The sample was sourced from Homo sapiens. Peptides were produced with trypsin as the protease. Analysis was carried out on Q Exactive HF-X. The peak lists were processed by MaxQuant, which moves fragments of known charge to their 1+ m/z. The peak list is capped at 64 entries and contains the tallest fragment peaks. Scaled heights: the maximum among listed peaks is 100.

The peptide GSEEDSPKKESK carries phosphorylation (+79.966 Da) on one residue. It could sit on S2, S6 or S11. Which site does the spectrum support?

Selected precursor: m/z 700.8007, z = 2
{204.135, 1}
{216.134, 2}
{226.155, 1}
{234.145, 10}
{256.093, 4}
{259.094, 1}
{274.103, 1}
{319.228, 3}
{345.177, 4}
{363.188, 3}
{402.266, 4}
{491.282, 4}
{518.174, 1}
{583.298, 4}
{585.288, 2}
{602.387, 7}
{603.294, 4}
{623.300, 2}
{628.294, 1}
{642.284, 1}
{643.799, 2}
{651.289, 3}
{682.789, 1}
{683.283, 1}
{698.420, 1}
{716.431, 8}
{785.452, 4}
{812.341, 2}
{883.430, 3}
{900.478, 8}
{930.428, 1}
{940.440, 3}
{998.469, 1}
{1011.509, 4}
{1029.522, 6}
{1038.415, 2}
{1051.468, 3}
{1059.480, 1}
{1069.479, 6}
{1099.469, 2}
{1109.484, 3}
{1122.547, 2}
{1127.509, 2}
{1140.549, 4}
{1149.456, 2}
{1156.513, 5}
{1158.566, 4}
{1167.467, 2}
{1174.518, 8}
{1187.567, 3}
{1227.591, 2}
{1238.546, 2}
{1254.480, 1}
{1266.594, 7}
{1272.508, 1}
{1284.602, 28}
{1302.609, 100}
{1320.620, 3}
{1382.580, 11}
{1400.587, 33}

Evidence: b3 at 274.103, y7 at 883.430 and y9 at 1127.509. Fits S6. Does not fit S2. y2 at 234.145, y4 at 491.282 and y6 at 716.431 can be matched with the modification on S6, but not with it on S11. Site = S6; peptide = GSEEDS[+79.9663]PKKESK.

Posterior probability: 99%
Peak assignments:
y2	234.145
y3	363.188
y4	491.282
y6	716.431
y7	883.430
y9	1127.509
b3	274.103
b5	518.174
b9	1038.415
b10	1167.467
b11	1254.480
y2-18	216.134
y3-18	345.177
y6-18	698.420
y7-98	785.452
y8-98	900.478
y9-98	1029.522
y9-18	1109.484
y10-98	1158.566
y11-98^2	623.300
b3-18	256.093
b8-98	812.341
b9-98	940.440
b10-98	1069.479
b10-18	1149.456
b11-98	1156.513
precursor	1400.587